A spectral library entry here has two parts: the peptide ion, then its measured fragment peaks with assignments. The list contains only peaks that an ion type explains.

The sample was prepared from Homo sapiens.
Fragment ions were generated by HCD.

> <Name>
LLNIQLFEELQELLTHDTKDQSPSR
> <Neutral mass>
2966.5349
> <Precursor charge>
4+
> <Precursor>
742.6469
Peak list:
120.082, 42 "imm(F)"
199.182, 100 "a2"
200.141, 74 "int(LN-28)"
214.156, 20 "int(IQ-28)"
227.177, 58 "b2"
228.136, 43 "int(LN)"
242.151, 42 "int(IQ)"
249.125, 13 "int(FE-28)"
259.094, 9 "int(EE)"
277.120, 26 "int(FE)"
341.221, 84 "b3"
355.236, 10 "int(IQL)"
356.195, 34 "int(NIQ)"
359.205, 12 "y3"
371.198, 11 "int(ELQ)"
406.164, 17 "int(FEE)"
426.308, 13 "a4"
446.236, 12 "y4"
454.306, 18 "b4"
459.742, 18 "y8^2"
469.281, 18 "int(LNIQ)"
565.341, 13 "b5-17"
574.299, 40 "y5"
582.364, 13 "b5"
585.779, 24 "y10^2"
636.307, 27 "y11^2"
689.325, 28 "y6"
692.848, 25 "y12^2"
749.388, 29 "y13^2"
758.376, 19 "y19^3"
804.909, 9 "y14-18^2"
813.909, 38 "y14^2"
817.423, 9 "y7"
868.941, 10 "y15-18^2"
869.433, 30 "y15-17^2"
877.944, 47 "y15^2"
918.470, 25 "y8"
934.485, 36 "y16^2"
999.008, 39 "y17^2"
1033.496, 23 "y9"
1054.521, 9 "y18-18^2"
1063.533, 51 "y18^2"
1137.062, 73 "y19^2"
1170.563, 19 "y10"
1193.604, 42 "y20^2"
1249.123, 12 "y21-17^2"
1257.645, 15 "y21^2"
1271.596, 17 "y11"
1272.601, 20 "y11 iso1"
1384.695, 9 "y12"
END
Match confidence: secure

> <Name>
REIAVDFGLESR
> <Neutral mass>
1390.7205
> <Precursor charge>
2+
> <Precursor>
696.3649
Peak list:
112.087, 4 "imm(R-17)"
120.080, 1 "imm(F)"
157.108, 8 "y1-18"
158.091, 9 "y1-17"
175.118, 15 "y1"
243.133, 2 "int(EI)"
245.124, 7 "y2-17"
262.150, 77 "y2"
269.124, 8 "b2-17"
286.149, 6 "b2"
371.240, 2 "a3"
374.165, 2 "y3-17"
399.234, 1 "b3"
442.276, 2 "a4"
470.271, 2 "b4"
541.344, 3 "a5"
569.337, 8 "b5"
667.335, 13 "b6-17"
684.365, 96 "b6"
687.357, 7 "precursor-18^2"
687.851, 31 "precursor-17^2"
690.352, 2 "y6-18"
691.347, 2 "y6-17"
708.364, 100 "y6"
823.385, 4 "y7"
831.435, 2 "b7"
888.455, 14 "b8"
922.466, 2 "y8"
973.549, 8 "a9"
993.498, 8 "y9"
1001.536, 8 "b9"
1106.574, 8 "y10"
1113.542, 2 "b10-17"
1130.575, 22 "b10"
1199.607, 2 "b11-18"
1217.625, 2 "b11"
1235.621, 9 "y11"
END
Match confidence: secure